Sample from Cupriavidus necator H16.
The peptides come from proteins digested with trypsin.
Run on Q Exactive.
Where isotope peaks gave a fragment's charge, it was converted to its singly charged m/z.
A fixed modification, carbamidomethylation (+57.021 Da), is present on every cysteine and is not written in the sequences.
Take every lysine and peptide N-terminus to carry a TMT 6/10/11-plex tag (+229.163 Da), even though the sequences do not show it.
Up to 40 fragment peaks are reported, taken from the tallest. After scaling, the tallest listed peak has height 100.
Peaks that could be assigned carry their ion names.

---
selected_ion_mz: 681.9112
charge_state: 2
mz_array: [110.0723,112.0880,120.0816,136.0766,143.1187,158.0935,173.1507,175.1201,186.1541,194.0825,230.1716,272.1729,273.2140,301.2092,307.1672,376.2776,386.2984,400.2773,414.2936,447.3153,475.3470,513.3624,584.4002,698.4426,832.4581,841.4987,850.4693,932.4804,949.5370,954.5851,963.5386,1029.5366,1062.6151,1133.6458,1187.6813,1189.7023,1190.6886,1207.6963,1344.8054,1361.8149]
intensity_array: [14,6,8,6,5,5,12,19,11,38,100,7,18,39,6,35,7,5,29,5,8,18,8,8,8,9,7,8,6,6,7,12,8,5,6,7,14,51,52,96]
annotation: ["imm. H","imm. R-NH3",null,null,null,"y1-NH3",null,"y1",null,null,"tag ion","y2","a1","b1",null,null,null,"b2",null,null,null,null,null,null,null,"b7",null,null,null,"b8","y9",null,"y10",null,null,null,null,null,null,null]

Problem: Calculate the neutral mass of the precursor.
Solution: It is 1361.808 Da, since (m/z − 1.00728) × 2 gives that value.

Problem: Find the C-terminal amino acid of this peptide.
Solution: Arginine (R)

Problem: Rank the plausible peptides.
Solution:
* AVGVVGELHPR 0.90

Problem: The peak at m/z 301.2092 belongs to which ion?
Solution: The peak at m/z 301.2092 is the ion b1, which here means the first residue (A), charge 1+.

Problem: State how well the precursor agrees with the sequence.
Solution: The computed m/z is 681.9064; the error is therefore +7.1 ppm.

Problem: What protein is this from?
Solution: Phenylalanine--tRNA ligase beta subunit (pheT, Q0KBY8), residues 669 to 679.